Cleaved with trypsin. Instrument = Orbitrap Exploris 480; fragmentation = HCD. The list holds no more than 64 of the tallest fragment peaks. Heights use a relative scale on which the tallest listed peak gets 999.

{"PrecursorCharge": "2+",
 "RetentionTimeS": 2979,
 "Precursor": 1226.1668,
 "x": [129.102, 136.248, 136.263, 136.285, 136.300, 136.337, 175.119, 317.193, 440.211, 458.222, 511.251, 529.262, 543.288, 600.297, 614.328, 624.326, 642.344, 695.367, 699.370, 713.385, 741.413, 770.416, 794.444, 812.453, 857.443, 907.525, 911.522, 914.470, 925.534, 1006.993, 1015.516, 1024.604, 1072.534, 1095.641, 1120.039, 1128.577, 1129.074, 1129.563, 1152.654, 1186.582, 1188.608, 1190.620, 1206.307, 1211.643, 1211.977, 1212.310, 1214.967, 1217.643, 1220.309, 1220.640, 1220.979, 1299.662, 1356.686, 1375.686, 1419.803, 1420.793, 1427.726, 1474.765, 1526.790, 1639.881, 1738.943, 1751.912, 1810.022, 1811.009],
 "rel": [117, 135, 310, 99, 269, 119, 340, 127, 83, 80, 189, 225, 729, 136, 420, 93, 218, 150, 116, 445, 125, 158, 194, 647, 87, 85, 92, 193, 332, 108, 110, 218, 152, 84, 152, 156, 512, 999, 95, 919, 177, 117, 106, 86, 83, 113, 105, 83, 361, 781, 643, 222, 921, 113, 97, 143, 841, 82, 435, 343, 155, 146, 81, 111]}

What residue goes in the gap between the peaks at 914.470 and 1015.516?
The spacing comes out at 101.046. That corresponds to threonine (T), residue mass 101.048.

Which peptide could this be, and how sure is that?
1. ALEGSALAVLVAGLGGGTGSGVAPEAAR (confidence 99%)

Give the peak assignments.
175.12 (y1), 317.19 (y3), 440.21 (b5-H2O), 458.22 (b5), 511.25 (b6-H2O), 529.26 (b6), 543.29 (y5), 614.33 (y6), 642.34 (b7), 695.37 (b8-H2O), 713.39 (b8), 770.42 (y8), 794.44 (b9-H2O), 812.45 (b9), 857.44 (y9), 907.53 (b10-H2O), 914.47 (y10), 925.53 (b10), 1015.52 (y11), 1024.60 (b11), 1072.53 (y12), 1095.64 (b12), 1129.56 (y13), 1152.65 (b13), 1186.58 (y14), 1217.64 (p-NH3 2+), 1299.66 (y15), 1356.69 (y16), 1427.73 (y17), 1526.79 (y18), 1639.88 (y19), 1738.94 (b21)